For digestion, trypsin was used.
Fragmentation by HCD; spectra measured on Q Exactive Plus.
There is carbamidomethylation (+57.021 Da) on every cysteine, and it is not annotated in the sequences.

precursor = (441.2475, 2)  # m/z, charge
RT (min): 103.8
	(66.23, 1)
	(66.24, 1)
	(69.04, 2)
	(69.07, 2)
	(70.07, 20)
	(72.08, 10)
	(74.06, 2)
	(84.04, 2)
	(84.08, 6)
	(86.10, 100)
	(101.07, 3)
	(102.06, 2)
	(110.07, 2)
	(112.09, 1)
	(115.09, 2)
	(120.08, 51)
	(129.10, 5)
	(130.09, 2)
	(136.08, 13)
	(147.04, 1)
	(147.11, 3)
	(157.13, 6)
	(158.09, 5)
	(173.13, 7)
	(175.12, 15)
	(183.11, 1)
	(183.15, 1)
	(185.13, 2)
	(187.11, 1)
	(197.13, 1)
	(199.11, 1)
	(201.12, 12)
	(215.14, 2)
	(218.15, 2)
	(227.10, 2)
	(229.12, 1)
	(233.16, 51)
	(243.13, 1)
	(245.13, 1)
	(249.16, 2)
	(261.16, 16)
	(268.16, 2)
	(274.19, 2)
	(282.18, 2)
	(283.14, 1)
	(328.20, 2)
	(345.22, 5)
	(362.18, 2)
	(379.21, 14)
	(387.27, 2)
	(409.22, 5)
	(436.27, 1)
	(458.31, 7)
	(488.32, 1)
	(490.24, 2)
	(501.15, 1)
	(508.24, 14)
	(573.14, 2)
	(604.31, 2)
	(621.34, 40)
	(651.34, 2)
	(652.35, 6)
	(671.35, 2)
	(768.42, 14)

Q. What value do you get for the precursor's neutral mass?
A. Evaluating 2 × (m/z − 1.00728) gives 880.480 Da.

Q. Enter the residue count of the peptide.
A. The peptide is 7 residues long.

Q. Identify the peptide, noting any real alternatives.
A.
1. LFLEGFR (confidence 98%)

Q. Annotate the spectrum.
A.
- immonium L/I, 86.10
- immonium F, 120.08
- a(2), 233.16
- y(5), 621.34
- b(2), 261.16
- y(1), 175.12
- y(4), 508.24
- y(3), 379.21
- y(1)-17, 158.09
- y(3)-17, 362.18
- immonium E-18, 84.04
- internal LE-28, 215.14
- immonium E, 102.06
- y(5)-17, 604.31
- y(4)-18, 490.24
- internal LE, 243.13
- immonium R-17, 112.09

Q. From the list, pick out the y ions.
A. y1, y3, y4 and y5.